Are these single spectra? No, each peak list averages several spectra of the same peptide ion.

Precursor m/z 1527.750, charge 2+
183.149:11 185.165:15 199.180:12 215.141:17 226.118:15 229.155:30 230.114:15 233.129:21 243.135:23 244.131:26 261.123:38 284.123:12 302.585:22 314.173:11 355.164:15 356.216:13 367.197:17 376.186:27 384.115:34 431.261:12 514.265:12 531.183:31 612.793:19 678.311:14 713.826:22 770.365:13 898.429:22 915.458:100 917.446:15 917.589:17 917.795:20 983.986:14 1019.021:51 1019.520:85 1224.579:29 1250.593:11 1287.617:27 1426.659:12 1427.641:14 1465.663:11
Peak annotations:
- 915.458: y9
- 1224.579: b11
- 1287.617: y13
- 243.135: b2
- 898.429: y9-NH3
- 215.141: a2
- 356.216: b3
- 431.261: y4
First choice: LEIIDNPNDAEM[Oxidation]AIVLGDSIPNDSALNGK (low, 60%); something unlisted (low, 40%)

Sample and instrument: Sampled organism(s): Escherichia coli. Fragmentation mode: HCD.